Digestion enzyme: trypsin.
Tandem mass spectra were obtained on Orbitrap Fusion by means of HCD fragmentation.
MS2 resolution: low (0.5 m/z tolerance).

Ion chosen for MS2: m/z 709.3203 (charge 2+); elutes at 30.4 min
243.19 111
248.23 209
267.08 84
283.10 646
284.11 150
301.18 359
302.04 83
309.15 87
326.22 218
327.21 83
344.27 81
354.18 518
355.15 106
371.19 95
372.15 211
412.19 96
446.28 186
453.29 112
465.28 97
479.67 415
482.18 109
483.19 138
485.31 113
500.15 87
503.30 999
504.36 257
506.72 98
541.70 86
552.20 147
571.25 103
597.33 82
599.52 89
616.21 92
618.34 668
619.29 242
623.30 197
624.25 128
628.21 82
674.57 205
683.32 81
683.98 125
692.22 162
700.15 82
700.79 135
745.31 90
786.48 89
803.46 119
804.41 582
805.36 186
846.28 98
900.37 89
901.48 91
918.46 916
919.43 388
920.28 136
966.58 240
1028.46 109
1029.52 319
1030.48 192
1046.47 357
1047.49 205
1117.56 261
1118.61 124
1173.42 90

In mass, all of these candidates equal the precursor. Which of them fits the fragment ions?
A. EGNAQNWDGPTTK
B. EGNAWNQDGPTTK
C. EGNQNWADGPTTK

Option A.

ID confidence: 99%
Assigned peaks: y2 at 248.23 | b3-H2O at 283.10 | b3 at 301.18 | a4 at 344.27 | b4-H2O at 354.18 | b4 at 372.15 | y4 at 446.28 | b5-H2O at 482.18 | b5-NH3 at 483.19 | y5-H2O at 485.31 | b5 at 500.15 | y5 at 503.30 | y5 M+1 at 504.36 | b6-NH3 at 597.33 | y6 at 618.34 | y6 M+1 at 619.29 | y7 at 804.41 | y7 M+1 at 805.36 | y8 at 918.46 | y8 M+1 at 919.43 | y9-H2O at 1028.46 | y9-NH3 at 1029.52 | y9-NH3 M+1 at 1030.48 | y9 at 1046.47 | y9 M+1 at 1047.49 | y10 at 1117.56 | y10 M+1 at 1118.61